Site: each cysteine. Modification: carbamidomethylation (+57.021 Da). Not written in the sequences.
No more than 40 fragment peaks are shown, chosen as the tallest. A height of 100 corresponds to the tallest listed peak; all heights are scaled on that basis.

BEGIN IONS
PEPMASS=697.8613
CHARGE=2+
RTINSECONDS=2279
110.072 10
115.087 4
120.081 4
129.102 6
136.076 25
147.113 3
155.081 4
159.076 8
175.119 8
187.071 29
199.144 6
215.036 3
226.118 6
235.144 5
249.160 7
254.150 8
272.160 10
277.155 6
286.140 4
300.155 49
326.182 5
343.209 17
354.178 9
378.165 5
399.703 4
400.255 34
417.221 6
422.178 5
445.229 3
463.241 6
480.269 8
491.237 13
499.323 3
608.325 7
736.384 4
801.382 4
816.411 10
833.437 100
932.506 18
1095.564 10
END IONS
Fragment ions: {"y_7": 833.44, "b_3": 300.16, "b_2": 187.07, "Imm-Y": 136.08, "y_8": 932.51, "y_3": 343.21, "internal-PQQH": 491.24, "Imm-H": 110.07, "y_7-NH3": 816.41, "a_3": 272.16, "y_9": 1095.56, "internal-PQQ": 354.18, "y_1": 175.12, "a_2": 159.08, "y_4": 480.27, "internal-LY-CO": 249.16, "y_5": 608.33, "y_7++": 417.22, "internal-PQ": 226.12, "internal-LY": 277.16, "y_4-NH3": 463.24, "y_3-NH3": 326.18, "y_6": 736.38}
Matches:
1. DALYVPQQHPAR (prob. 99%)
Mods: none; Chemical formula: C62H95N19O18; Error: -1.6 ppm; Intensity explained: 78%; Cleavages seen: 9 of 11; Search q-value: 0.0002; Source protein: Phenylalanine--tRNA ligase alpha subunit (FRS2, P15625); Species: Saccharomyces cerevisiae; Specificity: one end was not made by the enzyme; Order not fixed by the main ion series: D1-A2, P10-A11

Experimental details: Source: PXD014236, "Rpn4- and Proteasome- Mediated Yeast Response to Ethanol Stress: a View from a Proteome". Organism of origin: Saccharomyces cerevisiae. Baker's yeast strains (wild type, RPN4 deletion, and reduced-proteasome PRE1 promoter mutant) were exposed briefly to ethanol. The proteomes were compared to see how the ubiquitin-proteasome system and Rpn4 shape the ethanol stress response. Recorded for this sample: medium: YPD. The peptides result from digestion with trypsin. The mass spectrometer was Q Exactive HF.